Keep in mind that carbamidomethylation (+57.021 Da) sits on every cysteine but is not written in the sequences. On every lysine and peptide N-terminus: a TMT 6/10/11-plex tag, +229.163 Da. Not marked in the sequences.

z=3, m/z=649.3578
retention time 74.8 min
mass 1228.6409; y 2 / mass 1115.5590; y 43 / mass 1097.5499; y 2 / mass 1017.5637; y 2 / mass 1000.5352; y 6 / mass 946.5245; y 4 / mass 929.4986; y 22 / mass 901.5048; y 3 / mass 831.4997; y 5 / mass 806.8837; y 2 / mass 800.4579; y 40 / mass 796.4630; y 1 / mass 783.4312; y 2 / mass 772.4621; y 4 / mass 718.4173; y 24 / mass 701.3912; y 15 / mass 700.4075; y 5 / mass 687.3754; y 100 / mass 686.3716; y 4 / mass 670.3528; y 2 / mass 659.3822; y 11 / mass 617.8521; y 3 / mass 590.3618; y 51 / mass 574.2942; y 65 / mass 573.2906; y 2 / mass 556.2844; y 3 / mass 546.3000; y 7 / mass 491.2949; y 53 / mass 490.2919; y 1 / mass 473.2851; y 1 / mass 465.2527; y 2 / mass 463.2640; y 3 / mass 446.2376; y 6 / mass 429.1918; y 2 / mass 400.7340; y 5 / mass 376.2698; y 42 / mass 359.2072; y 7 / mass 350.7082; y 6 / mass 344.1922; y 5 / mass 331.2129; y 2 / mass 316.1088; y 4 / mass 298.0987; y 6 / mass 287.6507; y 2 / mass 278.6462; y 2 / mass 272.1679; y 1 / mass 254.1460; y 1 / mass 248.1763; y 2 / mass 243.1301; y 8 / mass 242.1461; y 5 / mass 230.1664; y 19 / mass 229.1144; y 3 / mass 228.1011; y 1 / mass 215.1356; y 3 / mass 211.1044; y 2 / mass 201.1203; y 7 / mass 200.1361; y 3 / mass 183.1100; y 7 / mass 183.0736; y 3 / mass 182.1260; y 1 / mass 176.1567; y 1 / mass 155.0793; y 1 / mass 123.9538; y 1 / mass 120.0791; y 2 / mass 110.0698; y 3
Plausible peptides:
1. ESQLLEADLQVDK | very high
PTMs: only the fixed ones
Matched intensity: 91%
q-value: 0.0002
Observed mass: 1945.052 Da
Order not fixed by the main ion series: none
Marked peaks:
| m/z | ion |
|---|---|
| 201.1203 | DL-CO internal |
| 215.1356 | LE-CO internal |
| 229.1144 | DL internal |
| 230.1664 | tag ion |
| 242.1461 | QL internal |
| 243.1301 | LE internal |
| 298.0987 | EAD-H2O internal |
| 316.1088 | EAD internal |
| 331.2129 | a1 |
| 350.7082 | y4-H2O^2 |
| 359.2072 | b1 |
| 376.2698 | y1 |
| 429.1918 | LEAD internal |
| 446.2376 | b2 |
| 465.2527 | y6-NH3^2 |
| 473.2851 | y2-H2O |
| 491.2949 | y2 |
| 546.3000 | a3 |
| 556.2844 | b3-H2O |
| 574.2942 | b3 |
| 590.3618 | y3 |
| 659.3822 | a4 |
| 670.3528 | b4-NH3 |
| 687.3754 | b4 |
| 700.4075 | y4-H2O |
| 701.3912 | y4-NH3 |
| 718.4173 | y4 |
| 772.4621 | a5 |
| 783.4312 | b5-NH3 |
| 800.4579 | b5 |
| 831.4997 | y5 |
| 901.5048 | a6 |
| 929.4986 | b6 |
| 946.5245 | y6 |
| 1000.5352 | b7 |
| 1017.5637 | y7 |
| 1097.5499 | b8-H2O |
| 1115.5590 | b8 |
| 1228.6409 | b9 |

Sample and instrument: Sample origin: Mus musculus. Sample conditions: run type: fraction series; material: striatum; mixed conditions: vehicle + L-dopa and sitagliptin + L-dopa; fraction: fraction 07. Peptides were generated by digestion with trypsin. These are HCD spectra acquired on Orbitrap Exploris 240.